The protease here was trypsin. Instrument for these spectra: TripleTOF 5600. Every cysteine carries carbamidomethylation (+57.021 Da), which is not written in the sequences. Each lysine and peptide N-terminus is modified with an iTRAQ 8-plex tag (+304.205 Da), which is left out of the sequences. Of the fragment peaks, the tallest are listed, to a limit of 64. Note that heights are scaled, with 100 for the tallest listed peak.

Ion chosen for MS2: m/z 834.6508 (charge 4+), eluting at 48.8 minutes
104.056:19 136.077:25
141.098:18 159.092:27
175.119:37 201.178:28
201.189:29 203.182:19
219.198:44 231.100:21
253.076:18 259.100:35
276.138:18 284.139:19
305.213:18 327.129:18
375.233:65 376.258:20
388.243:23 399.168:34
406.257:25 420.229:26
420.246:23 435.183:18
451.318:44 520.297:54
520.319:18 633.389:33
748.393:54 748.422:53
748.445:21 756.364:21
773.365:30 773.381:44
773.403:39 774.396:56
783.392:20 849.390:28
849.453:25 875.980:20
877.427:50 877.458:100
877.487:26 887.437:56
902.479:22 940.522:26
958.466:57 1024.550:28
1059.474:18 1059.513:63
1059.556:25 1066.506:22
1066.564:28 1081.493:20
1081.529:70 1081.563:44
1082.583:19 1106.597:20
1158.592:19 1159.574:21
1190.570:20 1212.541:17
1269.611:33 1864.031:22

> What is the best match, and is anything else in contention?
TNLDEFGMGSTTEGSAFQVTANPWDLSR
Assignment confidence: 99%
Not ruled out: none

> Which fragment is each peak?
b5 = 877.458 | y3 = 375.233 | y9 = 1059.513 | y8 = 958.466 | y7 = 887.437 | b2 = 520.297 | b4 = 748.422 | b7 = 1081.563 | y6 = 773.403 | y1 = 175.119 | internal PWD = 399.168 | b3 = 633.389 | b9 = 1269.611 | imm(W) = 159.092 | b1 = 406.257 | y6-NH3 = 756.364 | y10 = 1158.592 | cleaved tag = 305.213

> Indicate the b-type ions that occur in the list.
b1, b2, b3, b4, b5, b7 and b9.

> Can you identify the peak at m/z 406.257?
It is b1 at m/z 406.257: the first residue (T), charge 1+.